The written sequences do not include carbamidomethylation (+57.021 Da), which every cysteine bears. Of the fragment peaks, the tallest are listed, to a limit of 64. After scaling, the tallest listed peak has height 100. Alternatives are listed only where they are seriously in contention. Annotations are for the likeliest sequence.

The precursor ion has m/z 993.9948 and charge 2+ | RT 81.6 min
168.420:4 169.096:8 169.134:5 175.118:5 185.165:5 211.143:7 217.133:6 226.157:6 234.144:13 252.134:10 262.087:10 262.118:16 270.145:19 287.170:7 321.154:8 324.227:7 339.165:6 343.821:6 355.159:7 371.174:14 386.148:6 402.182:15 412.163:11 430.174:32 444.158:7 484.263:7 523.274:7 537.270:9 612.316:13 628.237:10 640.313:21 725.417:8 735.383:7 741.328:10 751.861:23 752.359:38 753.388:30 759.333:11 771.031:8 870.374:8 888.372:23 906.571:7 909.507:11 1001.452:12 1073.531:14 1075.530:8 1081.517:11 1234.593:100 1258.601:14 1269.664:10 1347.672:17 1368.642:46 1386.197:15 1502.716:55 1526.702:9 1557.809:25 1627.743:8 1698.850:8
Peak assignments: 234.144 y2 +SK, 1234.593 y11, 1347.672 y12 +I, 1557.809 y14 +PI, 169.096 b2 +PA, 270.145 b3 +T, 430.174 b4 +C, 640.313 b6 +PI, 753.388 b7 +I, 252.134 b3-H2O, 412.163 b4-H2O, 735.383 b7-H2O, 402.182 a4, 612.316 a6, 324.227 internal PII, 371.174 internal CPI
Ranking:
  PATCPIIPGCETTIEISK (0.90)
Modifications: only the fixed ones
Formula: C85H143N21O29S2
Monoisotopic mass: 1985.9802 Da
Precursor mass error: -2.6 ppm
Matched intensity: 41%
Bonds covered: 6 of 17
Species: Homo sapiens
Neutral mass: 1985.975 Da
Cleavage: one end was not made by the enzyme

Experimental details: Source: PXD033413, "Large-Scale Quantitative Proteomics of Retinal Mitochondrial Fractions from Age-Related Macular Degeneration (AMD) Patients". Species: Homo sapiens. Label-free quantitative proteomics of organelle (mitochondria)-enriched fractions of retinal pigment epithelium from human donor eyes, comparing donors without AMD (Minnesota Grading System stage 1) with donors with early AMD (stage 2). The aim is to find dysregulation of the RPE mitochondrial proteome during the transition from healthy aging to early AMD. The sample: material: retinal pigment epithelium, organelle-enriched fraction; clinical group: early AMD (Minnesota Grading System stage 2). The protease here was trypsin. Analysis was carried out on Orbitrap Fusion Lumos.